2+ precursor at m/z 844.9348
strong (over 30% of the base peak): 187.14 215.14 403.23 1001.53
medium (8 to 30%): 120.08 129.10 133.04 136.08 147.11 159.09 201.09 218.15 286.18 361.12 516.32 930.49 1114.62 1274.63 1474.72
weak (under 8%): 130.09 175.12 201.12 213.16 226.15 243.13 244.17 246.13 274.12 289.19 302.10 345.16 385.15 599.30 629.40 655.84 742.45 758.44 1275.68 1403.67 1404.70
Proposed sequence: TIAEC(+57.02)LAD(+57.02)ELINAAK (good); TIAEC(+57.02)LADE(+57.02)LINAAK (speculative)
Same sequence; the site is what is uncertain.
Precursor mass error: +5.9 ppm
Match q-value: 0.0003
Fragment annotation, taking the likeliest candidate: 129.10 = y1-H2O, 130.09 = y1-NH3, 133.04 = imm C(cam), 147.11 = y1, 187.14 = a2, 201.09 = int AE, 201.12 = y2-NH3, 215.14 = b2, 218.15 = y2, 243.13 = int EL, 246.13 = int C(+57.02)L-CO, 274.12 = int C(+57.02)L, 286.18 = b3, 289.19 = y3, 302.10 = int D(+57.02)E, 345.16 = int C(+57.02)LA, 361.12 = int AEC(+57.02), 403.23 = y4, 516.32 = y5, 629.40 = y6, 758.44 = y7, 930.49 = y8, 1001.53 = y9, 1114.62 = y10, 1274.63 = y11, 1403.67 = y12, 1474.72 = y13

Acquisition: The sample material stems from Homo sapiens. The sample: strain: HepG2; material: cells; genotype: overexpression of Flag/SBP-tagged PHF2; extract: anti-Flag affinity pull-down; treatment: bait: Flag/SBP-PHF2. The peptides result from digestion with trypsin. Fragmentation was carried out by HCD, with Q Exactive as the instrument.